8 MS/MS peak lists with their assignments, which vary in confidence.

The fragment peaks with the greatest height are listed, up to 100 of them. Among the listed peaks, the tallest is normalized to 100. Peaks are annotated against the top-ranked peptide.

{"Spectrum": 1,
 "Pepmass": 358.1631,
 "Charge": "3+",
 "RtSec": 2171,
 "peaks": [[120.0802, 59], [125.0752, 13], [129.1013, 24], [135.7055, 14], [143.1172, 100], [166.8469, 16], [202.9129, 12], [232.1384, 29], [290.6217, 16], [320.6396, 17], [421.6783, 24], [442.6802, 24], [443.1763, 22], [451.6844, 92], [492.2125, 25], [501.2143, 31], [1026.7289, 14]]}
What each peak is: nothing assigned
Best match: unidentified

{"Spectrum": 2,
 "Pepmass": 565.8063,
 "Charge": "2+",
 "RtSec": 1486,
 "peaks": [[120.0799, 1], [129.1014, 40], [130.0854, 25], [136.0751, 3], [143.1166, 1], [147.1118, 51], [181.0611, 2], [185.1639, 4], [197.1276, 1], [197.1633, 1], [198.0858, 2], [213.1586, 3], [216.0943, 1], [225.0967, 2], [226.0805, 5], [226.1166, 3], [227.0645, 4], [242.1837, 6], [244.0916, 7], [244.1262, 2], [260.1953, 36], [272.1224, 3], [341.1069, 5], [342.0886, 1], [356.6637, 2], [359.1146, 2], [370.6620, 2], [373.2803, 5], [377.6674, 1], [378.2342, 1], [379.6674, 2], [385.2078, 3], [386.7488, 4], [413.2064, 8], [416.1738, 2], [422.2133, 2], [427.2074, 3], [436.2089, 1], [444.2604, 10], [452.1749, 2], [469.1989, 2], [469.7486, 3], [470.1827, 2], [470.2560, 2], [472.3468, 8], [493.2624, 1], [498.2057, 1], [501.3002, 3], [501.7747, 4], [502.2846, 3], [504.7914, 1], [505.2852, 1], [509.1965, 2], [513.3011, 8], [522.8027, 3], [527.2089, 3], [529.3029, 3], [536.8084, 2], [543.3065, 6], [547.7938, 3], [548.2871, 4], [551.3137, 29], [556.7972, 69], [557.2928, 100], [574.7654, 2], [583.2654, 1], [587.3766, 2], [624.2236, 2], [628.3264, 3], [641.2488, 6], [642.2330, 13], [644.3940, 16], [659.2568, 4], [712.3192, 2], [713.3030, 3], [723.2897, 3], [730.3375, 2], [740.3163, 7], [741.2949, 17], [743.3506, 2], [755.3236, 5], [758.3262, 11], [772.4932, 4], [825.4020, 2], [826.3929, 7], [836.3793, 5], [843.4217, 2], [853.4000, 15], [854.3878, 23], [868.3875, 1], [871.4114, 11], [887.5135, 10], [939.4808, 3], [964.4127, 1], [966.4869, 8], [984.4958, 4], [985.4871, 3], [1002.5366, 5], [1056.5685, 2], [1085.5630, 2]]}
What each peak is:
y_1	147.1118
y_2	260.1953
y_3	373.2803
y_4	472.3468
y_5	587.3766
y_6	644.3940
y_7	772.4932
y_7(2+)	386.7488
y_8	887.5135
y_8(2+)	444.2604
y_9	1002.5366
y_9(2+)	501.7747
b_2	244.0916
b_3	359.1146
b_6	659.2568
b_7	758.3262
b_7(2+)	379.6674
b_8	871.4114
b_8(2+)	436.2089
b_9	984.4958
y_1-18	129.1014
y_1-17	130.0854
y_2-18	242.1837
y_7-17(2+)	378.2342
y_9-17(2+)	493.2624
b_2-18	226.0805
b_2-17	227.0645
b_3-18	341.1069
b_3-17	342.0886
b_4-18	469.1989
b_4-17	470.1827
b_5-17	527.2089
b_6-18	641.2488
b_6-17	642.2330
b_7-18	740.3163
b_7-17	741.2949
b_7-18(2+)	370.6620
b_8-18	853.4000
b_8-17	854.3878
b_8-18(2+)	427.2074
b_9-18	966.4869
a_2	216.0943
a_7	730.3375
a_8	843.4217
parent-18(2+)	556.7972
parent-17(2+)	557.2928
int VI-28	185.1639
int VI	213.1586
int DK	244.1262
int GDV	272.1224
int GDVI	385.2078
int DDKG	416.1738
Best match: QDDKGDVILK
Confidence: 0.99
Chemical formula: C48H83N13O18
Calculated mass: 1129.5979 Da
Matched intensity: 79%
Cleavages seen: 9 of 9
Taxon: Caenorhabditis elegans
Residues whose order the peaks leave open: none

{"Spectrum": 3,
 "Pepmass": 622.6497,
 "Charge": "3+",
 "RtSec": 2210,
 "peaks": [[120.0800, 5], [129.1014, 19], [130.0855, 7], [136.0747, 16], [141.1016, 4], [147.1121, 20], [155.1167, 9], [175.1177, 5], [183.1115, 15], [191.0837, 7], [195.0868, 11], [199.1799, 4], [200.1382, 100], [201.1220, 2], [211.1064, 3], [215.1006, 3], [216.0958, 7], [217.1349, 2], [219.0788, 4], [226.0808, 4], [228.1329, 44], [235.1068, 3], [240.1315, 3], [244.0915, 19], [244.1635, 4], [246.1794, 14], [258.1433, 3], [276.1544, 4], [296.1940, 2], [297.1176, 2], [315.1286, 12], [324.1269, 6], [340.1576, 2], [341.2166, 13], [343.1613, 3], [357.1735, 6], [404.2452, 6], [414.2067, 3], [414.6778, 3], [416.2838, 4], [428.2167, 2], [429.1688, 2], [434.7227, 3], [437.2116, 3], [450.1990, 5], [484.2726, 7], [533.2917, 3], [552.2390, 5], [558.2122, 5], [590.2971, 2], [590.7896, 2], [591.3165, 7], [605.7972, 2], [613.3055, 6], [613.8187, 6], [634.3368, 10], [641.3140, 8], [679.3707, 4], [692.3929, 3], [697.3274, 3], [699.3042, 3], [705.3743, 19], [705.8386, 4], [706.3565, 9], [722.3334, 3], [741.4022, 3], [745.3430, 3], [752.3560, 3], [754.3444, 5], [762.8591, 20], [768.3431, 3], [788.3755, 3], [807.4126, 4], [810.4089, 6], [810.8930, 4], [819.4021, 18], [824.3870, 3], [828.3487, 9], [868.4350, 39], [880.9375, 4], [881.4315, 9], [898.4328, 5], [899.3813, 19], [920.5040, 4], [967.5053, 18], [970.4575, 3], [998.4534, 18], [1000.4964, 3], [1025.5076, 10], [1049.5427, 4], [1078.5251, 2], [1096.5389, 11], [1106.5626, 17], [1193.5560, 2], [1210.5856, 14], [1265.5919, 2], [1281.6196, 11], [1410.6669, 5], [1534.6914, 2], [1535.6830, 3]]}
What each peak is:
y_1	147.1121
y_2	276.1544
y_3	404.2452
y_4	533.2917
y_5	634.3368
y_6	705.3743
y_7	868.4350
y_7(2+)	434.7227
y_8	967.5053
y_9	1096.5389
y_10	1210.5856
y_10(2+)	605.7972
y_11	1281.6196
y_11(2+)	641.3140
y_12	1410.6669
y_12(2+)	705.8386
y_13(2+)	762.8591
y_14(2+)	819.4021
b_2	228.1329
b_3	341.2166
y_1-18	129.1014
y_1-17	130.0855
y_2-18	258.1433
y_9-18	1078.5251
y_10-17	1193.5560
y_12-17(2+)	697.3274
y_13-17(2+)	754.3444
y_14-17(2+)	810.8930
b_2-17	211.1064
b_7-17	752.3560
a_2	200.1382
int NE-28	216.0958
int NE-18	226.0808
int YA	235.1068
int NE	244.0915
int NEA-18	297.1176
int NEA	315.1286
int NEV	343.1613
int INE	357.1735
int NEAN	429.1688
imm. Y	136.0747
Best match: NLINEANEVYATEKEK isolated at M+1
Confidence: 0.99
Chemical formula: C80H129N21O30
Calculated mass: 1863.9214 Da
Matched intensity: 61%
Cleavages seen: 14 of 15
Taxon: Caenorhabditis elegans
Residues whose order the peaks leave open: N1-L2

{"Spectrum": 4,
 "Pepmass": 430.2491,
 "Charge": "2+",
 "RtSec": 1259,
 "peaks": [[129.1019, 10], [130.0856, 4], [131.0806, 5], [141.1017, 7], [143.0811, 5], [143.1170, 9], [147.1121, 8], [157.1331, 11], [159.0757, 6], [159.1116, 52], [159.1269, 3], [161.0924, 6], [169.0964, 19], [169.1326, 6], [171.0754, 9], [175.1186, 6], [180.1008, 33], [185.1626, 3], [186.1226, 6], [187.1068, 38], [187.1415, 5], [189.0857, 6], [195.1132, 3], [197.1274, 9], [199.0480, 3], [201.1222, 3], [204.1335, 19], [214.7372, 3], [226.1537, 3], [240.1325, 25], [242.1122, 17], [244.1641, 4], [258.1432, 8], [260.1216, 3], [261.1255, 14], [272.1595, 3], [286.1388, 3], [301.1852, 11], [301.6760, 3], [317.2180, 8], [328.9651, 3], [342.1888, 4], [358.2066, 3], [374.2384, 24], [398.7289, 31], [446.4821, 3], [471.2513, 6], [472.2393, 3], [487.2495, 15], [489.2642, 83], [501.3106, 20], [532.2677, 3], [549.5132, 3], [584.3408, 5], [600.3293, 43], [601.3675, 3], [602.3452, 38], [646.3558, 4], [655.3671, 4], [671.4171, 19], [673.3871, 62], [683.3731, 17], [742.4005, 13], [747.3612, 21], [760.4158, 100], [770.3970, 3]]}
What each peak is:
y_1	147.1121
y_2	204.1335
y_3	317.2180
y_4	374.2384
y_5	489.2642
y_6	602.3452
y_6(2+)	301.6760
y_7	673.3871
y_8	760.4158
b_2	187.1068
b_3	258.1432
y_1-18	129.1019
y_1-17	130.0856
y_2-18	186.1226
y_5-17	472.2393
y_8-18	742.4005
b_2-18	169.0964
b_3-18	240.1325
a_2	159.1116
int SA-28	131.0806
int SA	159.0757
int SAI	272.1595
int IN(+0.98)G	286.1388
Best match: VSAIN(+0.98)GLGK
Confidence: 0.99
Chemical formula: C37H66N10O13
Calculated mass: 858.4811 Da
Matched intensity: 58%
Cleavages seen: 8 of 8
Taxon: Caenorhabditis elegans
Residues whose order the peaks leave open: none

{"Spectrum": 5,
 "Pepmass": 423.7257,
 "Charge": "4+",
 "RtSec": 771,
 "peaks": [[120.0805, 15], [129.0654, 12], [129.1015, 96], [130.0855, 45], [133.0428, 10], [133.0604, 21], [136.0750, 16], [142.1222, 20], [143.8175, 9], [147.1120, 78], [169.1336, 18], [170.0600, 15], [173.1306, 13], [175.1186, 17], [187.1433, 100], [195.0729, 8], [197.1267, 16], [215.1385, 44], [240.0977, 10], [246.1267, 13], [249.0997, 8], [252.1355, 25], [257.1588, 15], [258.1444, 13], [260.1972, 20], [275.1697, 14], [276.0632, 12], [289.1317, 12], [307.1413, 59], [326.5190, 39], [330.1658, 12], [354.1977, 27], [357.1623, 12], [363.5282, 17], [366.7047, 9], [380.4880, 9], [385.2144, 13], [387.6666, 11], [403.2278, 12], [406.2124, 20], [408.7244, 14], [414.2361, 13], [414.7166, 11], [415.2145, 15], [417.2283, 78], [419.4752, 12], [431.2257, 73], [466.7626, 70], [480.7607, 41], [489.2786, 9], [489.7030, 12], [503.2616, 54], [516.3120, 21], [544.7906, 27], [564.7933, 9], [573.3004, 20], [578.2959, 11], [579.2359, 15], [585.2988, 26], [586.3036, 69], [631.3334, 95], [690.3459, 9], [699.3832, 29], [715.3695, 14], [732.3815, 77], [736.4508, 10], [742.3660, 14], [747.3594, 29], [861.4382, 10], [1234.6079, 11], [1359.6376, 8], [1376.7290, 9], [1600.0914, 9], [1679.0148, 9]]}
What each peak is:
y_1	147.1120
y_2	307.1413
y_3	406.2124
y_4	503.2616
y_4(2+)	252.1355
y_6	732.3815
b_3	417.2283
b_6	861.4382
b_6(2+)	431.2257
b_7(2+)	480.7607
b_8(2+)	544.7906
b_8(3+)	363.5282
y_1-18	129.1015
y_1-17	130.0855
y_2-18	289.1317
y_5-18	586.3036
parent-17(4+)	419.4752
imm. C(cam)	133.0428
imm. Y	136.0750
Best match: RPYIH(+57.02)HVQTPVC(+57.02)K
Confidence: 0.35
Next best: RPYIHH(+57.02)VQTPVC(+57.02)K (0.35)
The peaks do not settle the modification site.

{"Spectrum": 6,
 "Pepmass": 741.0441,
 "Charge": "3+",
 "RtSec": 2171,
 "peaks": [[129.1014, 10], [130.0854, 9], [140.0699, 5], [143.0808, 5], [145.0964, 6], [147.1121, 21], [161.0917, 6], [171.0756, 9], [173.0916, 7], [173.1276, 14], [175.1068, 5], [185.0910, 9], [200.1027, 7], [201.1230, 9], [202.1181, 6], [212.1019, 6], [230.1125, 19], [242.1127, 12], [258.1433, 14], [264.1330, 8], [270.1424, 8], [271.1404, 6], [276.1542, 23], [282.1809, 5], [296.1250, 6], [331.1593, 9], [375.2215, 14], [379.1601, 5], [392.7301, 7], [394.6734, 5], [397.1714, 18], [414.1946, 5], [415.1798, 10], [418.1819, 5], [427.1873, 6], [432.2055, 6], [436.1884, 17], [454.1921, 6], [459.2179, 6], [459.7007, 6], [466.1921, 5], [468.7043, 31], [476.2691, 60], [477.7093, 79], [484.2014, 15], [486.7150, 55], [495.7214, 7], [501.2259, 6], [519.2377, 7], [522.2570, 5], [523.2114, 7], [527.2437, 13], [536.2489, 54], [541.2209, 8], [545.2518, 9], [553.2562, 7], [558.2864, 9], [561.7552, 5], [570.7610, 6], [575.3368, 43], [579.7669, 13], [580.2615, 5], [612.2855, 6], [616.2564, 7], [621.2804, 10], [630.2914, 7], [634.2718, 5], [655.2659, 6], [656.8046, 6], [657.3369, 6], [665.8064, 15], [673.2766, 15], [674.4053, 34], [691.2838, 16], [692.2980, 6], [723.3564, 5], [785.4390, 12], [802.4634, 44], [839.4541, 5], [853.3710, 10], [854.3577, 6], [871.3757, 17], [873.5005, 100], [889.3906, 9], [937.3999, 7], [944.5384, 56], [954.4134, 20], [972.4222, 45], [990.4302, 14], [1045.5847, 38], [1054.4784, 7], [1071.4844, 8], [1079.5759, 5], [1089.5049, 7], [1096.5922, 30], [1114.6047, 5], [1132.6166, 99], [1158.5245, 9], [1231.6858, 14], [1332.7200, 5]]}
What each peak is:
y_1	147.1121
y_2	276.1542
y_3	375.2215
y_4	476.2691
y_5	575.3368
y_6	674.4053
y_7	802.4634
y_8	873.5005
y_9	944.5384
y_10	1045.5847
y_11	1132.6166
y_12	1231.6858
y_13	1332.7200
b_2	230.1125
b_3	331.1593
b_4	432.2055
b_5	519.2377
b_7	691.2838
b_9	889.3906
b_10	990.4302
b_11	1089.5049
y_1-18	129.1014
y_1-17	130.0854
y_2-18	258.1433
y_7-17	785.4390
y_7-18(2+)	392.7301
y_11-18	1114.6047
b_2-18	212.1019
b_4-18	414.1946
b_4-17	415.1798
b_5-18	501.2259
b_6-18	616.2564
b_7-18	673.2766
b_9-18	871.3757
b_10-18	972.4222
b_11-18	1071.4844
b_12-18	1158.5245
a_2	202.1181
int AA	143.0808
int TA-28	145.0964
int TA	173.0916
int TV-28	173.1276
int AQ	200.1027
int TV	201.1230
int AAQ	271.1404
Best match: QTTTSN(+0.98)GPTTVSTAAQVVTVEK
Confidence: 0.98
Chemical formula: C92H157N25O38
Calculated mass: 2220.1121 Da
Matched intensity: 58%
Cleavages seen: 18 of 21
Taxon: Caenorhabditis elegans
Residues whose order the peaks leave open: Q1-T2, N6-G7, P8-T9

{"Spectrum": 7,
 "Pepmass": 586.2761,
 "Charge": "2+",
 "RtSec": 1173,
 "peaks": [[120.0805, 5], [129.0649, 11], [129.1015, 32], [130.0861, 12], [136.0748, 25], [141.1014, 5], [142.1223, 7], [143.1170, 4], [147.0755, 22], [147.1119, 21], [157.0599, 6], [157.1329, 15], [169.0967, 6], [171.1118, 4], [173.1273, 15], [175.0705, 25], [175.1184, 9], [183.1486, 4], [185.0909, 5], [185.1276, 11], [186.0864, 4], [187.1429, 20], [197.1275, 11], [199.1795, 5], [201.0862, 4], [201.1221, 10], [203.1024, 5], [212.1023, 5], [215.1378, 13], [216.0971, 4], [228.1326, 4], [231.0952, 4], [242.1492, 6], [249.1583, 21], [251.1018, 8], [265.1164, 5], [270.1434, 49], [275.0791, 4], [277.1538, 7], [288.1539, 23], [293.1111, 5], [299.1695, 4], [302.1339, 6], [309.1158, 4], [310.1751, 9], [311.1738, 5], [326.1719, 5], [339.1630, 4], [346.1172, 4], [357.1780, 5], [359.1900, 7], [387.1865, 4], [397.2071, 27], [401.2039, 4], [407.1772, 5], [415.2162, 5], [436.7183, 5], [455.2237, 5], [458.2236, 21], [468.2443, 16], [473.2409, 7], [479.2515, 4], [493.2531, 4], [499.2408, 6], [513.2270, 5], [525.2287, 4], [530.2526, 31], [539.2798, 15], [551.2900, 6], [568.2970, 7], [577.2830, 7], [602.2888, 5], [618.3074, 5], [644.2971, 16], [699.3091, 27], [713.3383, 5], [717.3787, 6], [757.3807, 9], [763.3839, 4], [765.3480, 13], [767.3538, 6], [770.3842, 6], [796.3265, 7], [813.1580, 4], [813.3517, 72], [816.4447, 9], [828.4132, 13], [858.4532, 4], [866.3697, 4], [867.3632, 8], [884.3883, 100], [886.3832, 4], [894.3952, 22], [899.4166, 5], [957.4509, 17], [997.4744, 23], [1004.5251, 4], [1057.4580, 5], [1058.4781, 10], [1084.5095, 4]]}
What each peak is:
y_1	147.1119
y_2	310.1751
y_3	397.2071
y_4	468.2443
y_5	539.2798
y_5(2+)	270.1434
y_6	699.3091
y_7	813.3517
y_7(2+)	407.1772
y_8	884.3883
y_9	997.4744
y_9(2+)	499.2408
y_10	1084.5095
b_2	175.0705
b_3	288.1539
b_4	359.1900
y_1-18	129.1015
y_1-17	130.0861
y_7-17	796.3265
y_8-18	866.3697
y_8-17	867.3632
b_2-18	157.0599
b_5-18	455.2237
a_2	147.0755
int LA-28	157.1329
int SL-28	173.1273
int LA	185.1276
int AN	186.0864
int SL	201.1221
int SY	251.1018
int NC(+57.02)	275.0791
int LAN	299.1695
int ANC(+57.02)	346.1172
imm. Y	136.0748
Best match: SSLANC(+57.02)AASYK
Confidence: 0.99
Chemical formula: C48H78N14O18S
Calculated mass: 1170.5339 Da
Matched intensity: 56%
Cleavages seen: 10 of 10
Taxon: Caenorhabditis elegans
Residues whose order the peaks leave open: none

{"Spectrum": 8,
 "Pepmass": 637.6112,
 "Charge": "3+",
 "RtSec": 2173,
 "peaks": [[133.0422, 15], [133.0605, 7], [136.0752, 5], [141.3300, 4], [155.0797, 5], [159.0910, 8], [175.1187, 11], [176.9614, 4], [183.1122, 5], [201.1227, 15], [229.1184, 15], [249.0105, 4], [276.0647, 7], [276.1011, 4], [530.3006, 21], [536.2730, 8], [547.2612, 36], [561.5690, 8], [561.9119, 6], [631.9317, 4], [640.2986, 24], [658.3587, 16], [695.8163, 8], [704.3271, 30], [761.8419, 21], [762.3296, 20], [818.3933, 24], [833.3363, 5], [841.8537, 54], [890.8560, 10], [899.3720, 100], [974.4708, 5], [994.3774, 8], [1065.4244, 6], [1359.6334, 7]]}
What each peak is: nothing assigned
Best match: unassigned

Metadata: The sample was sourced from Caenorhabditis elegans. Experimental condition: material: embryos; treatment: heat stress (26 °C); extract: GFP-Trap immunoprecipitation. Proteins were cut into peptides with trypsin. Precursors were fragmented using HCD; instrument: Orbitrap Exploris 480.